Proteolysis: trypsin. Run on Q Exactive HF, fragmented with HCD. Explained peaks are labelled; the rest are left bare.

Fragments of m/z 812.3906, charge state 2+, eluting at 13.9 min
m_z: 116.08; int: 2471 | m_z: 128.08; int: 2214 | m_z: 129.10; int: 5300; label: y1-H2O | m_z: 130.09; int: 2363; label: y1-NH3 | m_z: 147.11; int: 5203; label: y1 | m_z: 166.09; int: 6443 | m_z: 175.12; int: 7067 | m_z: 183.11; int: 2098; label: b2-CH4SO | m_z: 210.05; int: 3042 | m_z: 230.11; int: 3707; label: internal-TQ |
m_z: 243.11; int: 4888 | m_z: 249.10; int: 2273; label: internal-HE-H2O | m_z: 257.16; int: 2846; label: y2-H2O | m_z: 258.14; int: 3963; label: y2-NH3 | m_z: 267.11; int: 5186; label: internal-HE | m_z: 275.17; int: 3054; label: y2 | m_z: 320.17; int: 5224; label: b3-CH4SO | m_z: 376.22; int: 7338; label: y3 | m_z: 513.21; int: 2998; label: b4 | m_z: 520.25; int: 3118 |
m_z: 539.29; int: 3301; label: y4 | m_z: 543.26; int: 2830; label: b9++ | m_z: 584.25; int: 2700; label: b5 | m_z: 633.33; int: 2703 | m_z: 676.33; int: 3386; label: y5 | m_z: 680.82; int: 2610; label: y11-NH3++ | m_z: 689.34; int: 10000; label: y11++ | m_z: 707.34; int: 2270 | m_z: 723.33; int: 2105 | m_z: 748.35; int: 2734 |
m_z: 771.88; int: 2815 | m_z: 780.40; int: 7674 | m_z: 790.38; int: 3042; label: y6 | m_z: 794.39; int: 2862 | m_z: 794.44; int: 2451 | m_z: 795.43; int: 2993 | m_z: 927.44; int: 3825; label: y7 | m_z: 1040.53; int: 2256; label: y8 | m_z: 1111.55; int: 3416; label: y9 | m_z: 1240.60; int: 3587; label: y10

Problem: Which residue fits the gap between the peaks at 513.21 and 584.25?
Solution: The gap equals 71.04 and corresponds to alanine (A), which has a residue mass of 71.04.

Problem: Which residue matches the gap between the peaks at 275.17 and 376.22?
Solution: The gap is 101.05, which matches threonine (T), residue mass 101.05.

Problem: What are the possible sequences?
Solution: VM(ox)HEALHNHYTQK
ID confidence: 99%

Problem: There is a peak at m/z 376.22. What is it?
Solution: Assignment for m/z 376.22: y3, i.e. the last 3 residues (TQK), charge 1+.